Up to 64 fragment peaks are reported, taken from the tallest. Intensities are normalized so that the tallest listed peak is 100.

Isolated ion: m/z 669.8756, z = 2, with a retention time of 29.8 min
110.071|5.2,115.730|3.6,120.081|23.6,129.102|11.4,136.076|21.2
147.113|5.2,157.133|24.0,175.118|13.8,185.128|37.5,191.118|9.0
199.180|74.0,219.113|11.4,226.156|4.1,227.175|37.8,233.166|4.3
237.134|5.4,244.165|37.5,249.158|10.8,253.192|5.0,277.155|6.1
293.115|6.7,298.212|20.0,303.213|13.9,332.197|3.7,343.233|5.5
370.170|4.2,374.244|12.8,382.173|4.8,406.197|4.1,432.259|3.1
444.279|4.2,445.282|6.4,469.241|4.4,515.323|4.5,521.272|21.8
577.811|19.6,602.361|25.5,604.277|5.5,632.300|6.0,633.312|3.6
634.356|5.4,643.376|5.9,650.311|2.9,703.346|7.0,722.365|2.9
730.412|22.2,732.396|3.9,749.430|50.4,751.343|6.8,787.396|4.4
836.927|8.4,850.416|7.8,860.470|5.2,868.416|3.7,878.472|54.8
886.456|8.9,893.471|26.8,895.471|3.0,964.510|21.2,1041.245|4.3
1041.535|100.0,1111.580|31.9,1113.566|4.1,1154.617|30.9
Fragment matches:
1041.535 → y(8)
199.180 → internal LI-CO
878.472 → y(7)
749.430 → y(6)
227.175 → internal LI
185.128 → b(2)
1154.617 → y(9)
602.361 → y(5)
157.133 → a(2)
120.081 → immonium F
521.272 → y(8)(2+)
136.076 → immonium Y
298.212 → b(3)
577.811 → y(9)(2+)
303.213 → y(2)
175.118 → y(1)
249.158 → internal IY-CO
293.115 → internal YE
277.155 → internal IY
634.356 → y(10)(2+)
860.470 → y(7)-H2O
406.197 → internal IYE
732.396 → y(6)-NH3
432.259 → y(3)
Sequence: ALIYEFGLEKR (prob. 99%)
Chemical formula: C63H99N15O17
Share of listed intensity explained: 64%
Bond coverage: 9 of 10
From protein: Sel1 domain protein repeat-containing protein (Amuc_2163, B2UPU2)
Precursor neutral mass: 1337.737 Da
Order not fixed by the main ion series: G7-L8

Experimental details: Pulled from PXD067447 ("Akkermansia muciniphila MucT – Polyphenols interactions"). This one is from Akkermansia muciniphila ATCC BAA-835. Recorded for this sample: strain: MucT (ATCC BAA-835); material: cells; medium: basal medium; treatment: vehicle control; time: 21 h. Protease used: trypsin. For these measurements the instrument was Orbitrap Exploris 480 and fragmentation was done by HCD.